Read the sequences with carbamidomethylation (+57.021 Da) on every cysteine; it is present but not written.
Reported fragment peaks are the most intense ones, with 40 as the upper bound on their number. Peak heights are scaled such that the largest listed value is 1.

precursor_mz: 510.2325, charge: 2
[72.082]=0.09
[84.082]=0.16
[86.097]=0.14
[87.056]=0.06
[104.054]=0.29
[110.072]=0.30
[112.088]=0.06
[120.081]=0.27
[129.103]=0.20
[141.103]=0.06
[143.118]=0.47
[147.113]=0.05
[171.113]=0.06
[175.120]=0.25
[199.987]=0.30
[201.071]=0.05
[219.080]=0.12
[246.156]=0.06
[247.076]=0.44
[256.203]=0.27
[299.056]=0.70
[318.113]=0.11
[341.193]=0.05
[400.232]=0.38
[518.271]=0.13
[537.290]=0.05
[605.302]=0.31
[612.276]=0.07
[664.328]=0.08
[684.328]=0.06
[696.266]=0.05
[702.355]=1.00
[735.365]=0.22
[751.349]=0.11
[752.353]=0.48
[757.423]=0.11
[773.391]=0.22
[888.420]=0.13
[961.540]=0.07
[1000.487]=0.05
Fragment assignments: 87.056 imm(N), 104.054 imm(M), 112.088 imm(R-NH3), 175.120 y1, 219.080 a2, 246.156 y2, 247.076 b2, 318.113 b3, 518.271 y5, 605.302 y6, 702.355 y7, 773.391 y8, 888.420 y9
Best candidate: MDAPSSNAAR [0.99]
Modifications: none
Bond coverage: 7 of 9
Source protein: Bifunctional protein PyrR (pyrR, A0ABY3ZAZ3)
Protein's organism: Streptomyces rimosus

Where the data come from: Origin (species): Streptomyces rimosus subsp. rimosus. Sample conditions: material: cells. Peptides were generated by digestion with trypsin. The instrument in this experiment was Q Exactive HF. Fragment peaks have been charge-reduced to 1+ wherever their charge could be determined.